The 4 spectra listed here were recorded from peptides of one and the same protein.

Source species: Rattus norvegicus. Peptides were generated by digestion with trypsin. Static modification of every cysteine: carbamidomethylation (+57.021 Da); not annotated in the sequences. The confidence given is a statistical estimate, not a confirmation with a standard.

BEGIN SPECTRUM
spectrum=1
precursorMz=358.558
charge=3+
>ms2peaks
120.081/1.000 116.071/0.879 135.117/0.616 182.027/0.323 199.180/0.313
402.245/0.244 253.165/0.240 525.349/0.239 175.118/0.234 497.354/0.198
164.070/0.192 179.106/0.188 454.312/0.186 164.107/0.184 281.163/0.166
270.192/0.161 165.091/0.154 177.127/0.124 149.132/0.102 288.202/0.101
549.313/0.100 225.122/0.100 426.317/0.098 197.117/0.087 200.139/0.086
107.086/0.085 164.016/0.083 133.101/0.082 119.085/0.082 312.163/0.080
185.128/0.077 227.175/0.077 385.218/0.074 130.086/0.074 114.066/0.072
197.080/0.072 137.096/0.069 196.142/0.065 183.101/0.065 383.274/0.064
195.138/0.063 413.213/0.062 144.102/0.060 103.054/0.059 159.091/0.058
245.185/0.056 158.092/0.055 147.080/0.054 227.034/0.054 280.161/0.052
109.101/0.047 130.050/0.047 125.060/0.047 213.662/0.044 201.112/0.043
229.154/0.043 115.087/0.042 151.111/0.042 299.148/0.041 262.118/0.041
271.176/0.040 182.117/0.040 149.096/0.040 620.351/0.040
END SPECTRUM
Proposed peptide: LRIAAFNIR
Confidence: 99%
Identified fragments:
- 120.081: immonium F
- 402.245: y3
- 253.165: b2-NH3
- 525.349: b5
- 175.118: y1
- 497.354: a5
- 454.312: b4
- 270.192: b2
- 288.202: y2
- 549.313: y4
- 426.317: a4
- 385.218: y3-NH3
- 383.274: b3
- 158.092: y1-NH3
- 271.176: y2-NH3
- 620.351: y5

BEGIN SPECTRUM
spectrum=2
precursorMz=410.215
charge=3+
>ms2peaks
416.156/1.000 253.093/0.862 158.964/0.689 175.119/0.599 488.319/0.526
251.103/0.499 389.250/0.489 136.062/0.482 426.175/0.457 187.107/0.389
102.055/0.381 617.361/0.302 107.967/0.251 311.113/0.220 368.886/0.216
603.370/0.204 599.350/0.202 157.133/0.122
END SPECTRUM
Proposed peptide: DHYPVEVTLR
Confidence: 99%
Identified fragments:
- 416.156: b3
- 253.093: b2
- 175.119: y1
- 488.319: y4
- 389.250: y3
- 102.055: immonium E
- 617.361: y5
- 599.350: y5-H2O

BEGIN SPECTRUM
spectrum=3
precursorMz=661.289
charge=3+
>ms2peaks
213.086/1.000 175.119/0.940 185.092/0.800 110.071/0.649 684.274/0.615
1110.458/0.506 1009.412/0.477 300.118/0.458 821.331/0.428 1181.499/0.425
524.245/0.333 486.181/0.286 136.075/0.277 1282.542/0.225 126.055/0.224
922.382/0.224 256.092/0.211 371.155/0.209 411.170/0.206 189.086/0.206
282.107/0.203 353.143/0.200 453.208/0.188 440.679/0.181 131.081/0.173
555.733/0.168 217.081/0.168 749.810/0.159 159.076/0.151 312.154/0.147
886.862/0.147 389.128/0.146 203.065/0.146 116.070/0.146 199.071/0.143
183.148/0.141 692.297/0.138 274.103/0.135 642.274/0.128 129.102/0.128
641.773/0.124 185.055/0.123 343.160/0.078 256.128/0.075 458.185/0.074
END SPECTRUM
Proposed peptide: IPDSADTTATSTHCAYDR
Confidence: 99%
Identified fragments:
- 213.086: PD internal
- 175.119: y1
- 185.092: PD-CO internal
- 110.071: immonium H
- 684.274: y5
- 1110.458: y9
- 1009.412: y8
- 300.118: PDS internal
- 821.331: y6
- 1181.499: y10
- 524.245: y4
- 486.181: PDSAD internal
- 136.075: immonium Y
- 1282.542: y11
- 922.382: y7
- 256.092: DSA-H2O internal
- 371.155: PDSA internal
- 411.170: y6 2+
- 189.086: TS internal
- 282.107: PDS-H2O internal
- 453.208: y3
- 131.081: SA-CO internal
- 555.733: y9 2+
- 217.081: DT internal
- 749.810: y13 2+
- 159.076: SA internal
- 389.128: DSAD internal
- 203.065: DS internal
- 199.071: DT-H2O internal
- 183.148: a2
- 692.297: y12 2+
- 274.103: DSA internal
- 642.274: y11 2+ M+1
- 641.773: y11 2+
- 185.055: DS-H2O internal

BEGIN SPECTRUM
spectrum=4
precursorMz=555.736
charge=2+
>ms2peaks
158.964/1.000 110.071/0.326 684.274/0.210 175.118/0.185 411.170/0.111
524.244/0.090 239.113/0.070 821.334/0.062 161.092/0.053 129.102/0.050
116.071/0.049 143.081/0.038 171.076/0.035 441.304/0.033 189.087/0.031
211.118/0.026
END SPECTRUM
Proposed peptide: TSTHCAYDR
Confidence: 99%
Identified fragments:
- 110.071: immonium H
- 684.274: y5
- 175.118: y1
- 411.170: b7 2+
- 524.244: y4
- 239.113: TH internal
- 161.092: a2
- 171.076: b2-H2O
- 189.087: b2
- 211.118: TH-CO internal

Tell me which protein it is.
Deoxyribonuclease-1 (Dnase1, P21704).

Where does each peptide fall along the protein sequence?
LRIAAFNIR (23-31), IPDSADTTATSTHCAYDR (218-235), TSTHCAYDR (227-235), DHYPVEVTLR (273-282).

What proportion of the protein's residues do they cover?
That is 37 of 284 residues, so 13%.